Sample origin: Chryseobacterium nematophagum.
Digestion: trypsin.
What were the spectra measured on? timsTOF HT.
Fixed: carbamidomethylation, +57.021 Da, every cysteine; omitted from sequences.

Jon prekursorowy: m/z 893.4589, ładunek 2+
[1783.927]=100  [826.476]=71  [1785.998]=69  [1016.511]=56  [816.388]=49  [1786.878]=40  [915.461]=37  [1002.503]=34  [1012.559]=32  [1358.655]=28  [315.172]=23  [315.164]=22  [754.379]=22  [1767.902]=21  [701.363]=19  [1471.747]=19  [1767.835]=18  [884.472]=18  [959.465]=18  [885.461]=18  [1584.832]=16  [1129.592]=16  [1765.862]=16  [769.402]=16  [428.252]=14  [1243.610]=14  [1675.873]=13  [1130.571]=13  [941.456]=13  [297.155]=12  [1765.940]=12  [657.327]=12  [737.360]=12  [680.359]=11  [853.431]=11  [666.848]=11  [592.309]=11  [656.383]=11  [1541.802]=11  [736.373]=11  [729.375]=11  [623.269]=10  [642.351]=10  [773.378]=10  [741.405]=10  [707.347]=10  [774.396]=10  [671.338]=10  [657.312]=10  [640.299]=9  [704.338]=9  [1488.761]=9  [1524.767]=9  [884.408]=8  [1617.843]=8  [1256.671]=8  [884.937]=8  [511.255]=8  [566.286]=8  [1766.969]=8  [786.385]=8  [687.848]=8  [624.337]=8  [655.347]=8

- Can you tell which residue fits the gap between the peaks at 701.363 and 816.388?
  The distance between the peaks is 115.025, which fits the residue mass of aspartate (D), 115.027.

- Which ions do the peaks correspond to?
  701.363  y5
816.388  y6 +D
915.461  y7 +V
1016.511  y8 +T
1129.592  y9 +L
1358.655  y11 +ND
1471.747  y12 +L
736.373  y12 2+
1584.832  y13 +L
315.164  b3 +NSL
428.252  b4 +L
657.327  b6 +ND
297.155  b3-H2O
640.299  b6-NH3
853.431  b8-H2O
884.937  precursor-NH3 2+

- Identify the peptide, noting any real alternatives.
  NSLLNDLTVDSYYIR (confidence 99%)
Apparently also in the isolation window: LGTGAELMWPGNIIQGK, 2+, precursor 892.98. Ions: b7 642.351, y8 826.476, b9 959.465, y9 1012.559